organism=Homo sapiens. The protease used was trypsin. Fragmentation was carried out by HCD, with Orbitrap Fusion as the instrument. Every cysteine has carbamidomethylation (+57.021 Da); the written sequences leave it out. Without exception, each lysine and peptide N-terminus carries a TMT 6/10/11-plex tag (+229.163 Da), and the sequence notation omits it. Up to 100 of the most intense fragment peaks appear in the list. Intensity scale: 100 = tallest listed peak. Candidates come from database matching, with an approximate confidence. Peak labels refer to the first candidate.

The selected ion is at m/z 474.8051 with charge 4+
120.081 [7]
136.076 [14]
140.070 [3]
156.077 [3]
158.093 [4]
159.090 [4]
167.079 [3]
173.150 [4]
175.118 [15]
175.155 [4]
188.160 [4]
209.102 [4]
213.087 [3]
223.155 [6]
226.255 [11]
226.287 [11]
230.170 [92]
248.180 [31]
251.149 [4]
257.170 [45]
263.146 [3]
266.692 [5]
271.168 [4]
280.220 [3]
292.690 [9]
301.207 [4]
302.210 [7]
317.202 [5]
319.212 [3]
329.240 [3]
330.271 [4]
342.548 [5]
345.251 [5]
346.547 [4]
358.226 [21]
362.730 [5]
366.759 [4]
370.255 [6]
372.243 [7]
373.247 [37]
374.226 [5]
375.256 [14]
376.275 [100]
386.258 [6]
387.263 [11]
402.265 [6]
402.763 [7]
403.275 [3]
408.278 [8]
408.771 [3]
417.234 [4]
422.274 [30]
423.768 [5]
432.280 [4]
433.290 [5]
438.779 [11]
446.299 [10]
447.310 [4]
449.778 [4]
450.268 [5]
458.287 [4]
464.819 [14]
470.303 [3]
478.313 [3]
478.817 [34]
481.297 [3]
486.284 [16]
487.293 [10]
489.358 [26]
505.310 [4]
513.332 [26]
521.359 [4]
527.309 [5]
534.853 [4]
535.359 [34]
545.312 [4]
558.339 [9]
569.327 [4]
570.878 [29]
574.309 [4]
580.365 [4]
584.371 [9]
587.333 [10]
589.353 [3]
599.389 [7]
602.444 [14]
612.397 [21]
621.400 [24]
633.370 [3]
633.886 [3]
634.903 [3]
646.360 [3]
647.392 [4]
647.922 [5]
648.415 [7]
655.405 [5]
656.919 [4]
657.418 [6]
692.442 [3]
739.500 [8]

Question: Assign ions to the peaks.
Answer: cleaved tag at 230.170 | y2²⁺ at 257.170 | y3²⁺ at 292.690 | y1 at 376.275 | b3²⁺ at 422.274 | p-H2O⁴⁺ at 470.303 | b4²⁺ at 478.817 | y2 at 513.332 | b5²⁺ at 535.359 | b6²⁺ at 570.878 | y3 at 584.371 | b7-H2O²⁺ at 612.397 | b7²⁺ at 621.400 | y4 at 655.405 | b8²⁺ at 656.919 | b8²⁺ 13C at 657.418 | b9²⁺ at 692.442

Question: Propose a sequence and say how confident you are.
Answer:
#1 KQQLLATAAHK, 99%

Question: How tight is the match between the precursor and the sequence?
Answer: Calculated m/z 474.8054 implies an error of -0.6 ppm.